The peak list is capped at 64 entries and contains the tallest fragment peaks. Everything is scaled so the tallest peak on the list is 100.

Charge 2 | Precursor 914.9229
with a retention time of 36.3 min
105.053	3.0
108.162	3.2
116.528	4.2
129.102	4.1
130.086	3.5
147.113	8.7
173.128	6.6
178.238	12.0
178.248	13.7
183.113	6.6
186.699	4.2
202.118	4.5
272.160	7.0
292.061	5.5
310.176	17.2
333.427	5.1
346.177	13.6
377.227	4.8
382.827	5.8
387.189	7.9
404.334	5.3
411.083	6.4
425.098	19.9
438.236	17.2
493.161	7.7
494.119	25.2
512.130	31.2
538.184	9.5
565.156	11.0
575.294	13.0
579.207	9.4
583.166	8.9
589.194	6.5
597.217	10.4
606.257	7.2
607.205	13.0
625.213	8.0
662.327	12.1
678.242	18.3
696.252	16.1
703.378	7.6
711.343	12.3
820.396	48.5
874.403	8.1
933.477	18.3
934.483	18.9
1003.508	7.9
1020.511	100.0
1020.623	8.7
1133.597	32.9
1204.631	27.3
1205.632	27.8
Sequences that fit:
#1 TGC(+47.98)DSLAISIGTSHGAYK [highly likely, 85%]
#2 another sequence or form [less likely, 15%]
PTMs: trioxidation on C3
Calculated mass: 1827.8309 Da
Intensity explained: 72%
From protein: Fructose-1,6-bisphosphate aldolase, class II (fba, A0A2A6ECV4)
Location: 178-195
Residues whose order the peaks leave open: T1-D4, G11-T12, G15-A16
Explained peaks:
* 129.10 = y1-H2O
* 130.09 = y1-NH3
* 147.11 = y1
* 272.16 = internal SLA
* 292.06 = b3-H2O
* 310.18 = y2
* 387.19 = internal DSLA
* 411.08 = internal GC(+47.98)DS
* 425.10 = b4
* 438.24 = y4
* 494.12 = b5-H2O
* 512.13 = b5
* 575.29 = y5
* 597.22 = a6
* 607.21 = b6-H2O
* 625.21 = b6
* 662.33 = y6
* 678.24 = b7-H2O
* 696.25 = b7
* 820.40 = y8
* 933.48 = y9
* 934.48 = y9 isotope
* 1020.51 = y10
* 1133.60 = y11
* 1204.63 = y12
* 1205.63 = y12 isotope

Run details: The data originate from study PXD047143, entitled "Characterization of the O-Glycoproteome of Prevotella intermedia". Sampled organism(s): Prevotella intermedia ATCC 25611 = DSM 20706. Cleaved with trypsin. Fragmentation was carried out by HCD, with Orbitrap Fusion Lumos as the instrument.